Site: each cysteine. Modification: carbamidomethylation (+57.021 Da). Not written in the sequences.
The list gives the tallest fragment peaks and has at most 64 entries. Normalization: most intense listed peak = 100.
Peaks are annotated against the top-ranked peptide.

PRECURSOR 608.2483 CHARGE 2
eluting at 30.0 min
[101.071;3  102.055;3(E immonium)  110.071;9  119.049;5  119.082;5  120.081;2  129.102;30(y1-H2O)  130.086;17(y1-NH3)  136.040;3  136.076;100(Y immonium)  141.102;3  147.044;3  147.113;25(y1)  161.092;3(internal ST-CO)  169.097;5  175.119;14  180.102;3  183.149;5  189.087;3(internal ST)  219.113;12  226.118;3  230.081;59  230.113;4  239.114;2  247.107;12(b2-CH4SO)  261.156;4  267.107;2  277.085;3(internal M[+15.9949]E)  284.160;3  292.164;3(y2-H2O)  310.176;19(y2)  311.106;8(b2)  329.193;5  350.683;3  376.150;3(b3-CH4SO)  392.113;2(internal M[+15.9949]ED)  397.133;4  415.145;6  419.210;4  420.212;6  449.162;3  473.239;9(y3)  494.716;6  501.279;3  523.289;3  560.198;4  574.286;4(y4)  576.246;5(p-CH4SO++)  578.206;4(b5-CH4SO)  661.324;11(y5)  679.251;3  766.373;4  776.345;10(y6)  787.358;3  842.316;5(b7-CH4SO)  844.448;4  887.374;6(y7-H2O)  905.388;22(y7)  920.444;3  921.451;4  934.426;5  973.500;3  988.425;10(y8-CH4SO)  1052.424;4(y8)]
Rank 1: YM[+15.9949]EDSTYYK
Estimated probability: 0.99
PTMs: oxidation on M2; Elemental formula: C54H74N10O20S; Monoisotopic mass: 1214.4802 Da; Error: +1.6 ppm; Matched intensity: 59%; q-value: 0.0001; Protein: Focal adhesion kinase 1 (PTK2, Q05397)

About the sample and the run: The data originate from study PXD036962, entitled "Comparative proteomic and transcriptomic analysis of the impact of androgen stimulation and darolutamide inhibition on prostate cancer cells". Source species: Homo sapiens. Sample details: strain: VCaP; material: prostate cancer cell line. Digestion of the proteins employed trypsin. Instrument used: Q Exactive Plus. Fragmentation used: HCD.